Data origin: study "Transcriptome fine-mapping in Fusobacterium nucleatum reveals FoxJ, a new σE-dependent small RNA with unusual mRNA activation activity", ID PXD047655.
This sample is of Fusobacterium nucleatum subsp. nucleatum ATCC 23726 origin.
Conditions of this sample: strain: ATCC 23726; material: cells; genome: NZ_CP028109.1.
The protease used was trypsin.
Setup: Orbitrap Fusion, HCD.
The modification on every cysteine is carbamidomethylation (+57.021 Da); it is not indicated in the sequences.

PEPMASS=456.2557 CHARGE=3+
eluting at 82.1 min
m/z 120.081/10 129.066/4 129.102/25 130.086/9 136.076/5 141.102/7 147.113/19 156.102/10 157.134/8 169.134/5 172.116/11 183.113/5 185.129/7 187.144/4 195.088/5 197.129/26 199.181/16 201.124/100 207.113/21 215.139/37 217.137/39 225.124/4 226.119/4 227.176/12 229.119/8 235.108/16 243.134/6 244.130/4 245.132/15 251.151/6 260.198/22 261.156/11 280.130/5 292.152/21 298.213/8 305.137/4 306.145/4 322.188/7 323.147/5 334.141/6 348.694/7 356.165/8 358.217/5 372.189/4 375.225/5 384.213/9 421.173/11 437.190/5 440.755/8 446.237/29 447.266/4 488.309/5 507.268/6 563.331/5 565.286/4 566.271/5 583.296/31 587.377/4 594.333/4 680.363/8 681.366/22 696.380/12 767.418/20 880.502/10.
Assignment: ELMLLALHGQNK
Match probability: 99%
Elemental formula: C60H103N17O17S; Monoisotopic mass: 1365.7439 Da; Precursor error: +1.0 ppm; Cleavages seen: 8 of 11; Source protein: DegT/DnrJ/EryC1/StrS aminotransferase family protein (HMPREF0397_1958, D5RFH3); Taxon: Fusobacterium nucleatum; Residues whose order the peaks leave open: E1-L2, M3-L4, G9-Q10
Fragment assignments:
mz,ion
129.102,y1-H2O
130.086,y1-NH3
147.113,y1
215.139,a2
225.124,b2-H2O
243.134,b2
244.130,y2-NH3
261.156,y2
292.152,y5++
298.213,int(LLA)
322.188,int(ALH)
323.147,int(HGQ)
348.694,y6++
356.165,b3-H2O
358.217,int(LML)
372.189,y3-NH3
384.213,y7++
437.190,int(HGQN)
440.755,y8++
446.237,y4
566.271,y5-NH3
583.296,y5
696.380,y6
767.418,y7
880.502,y8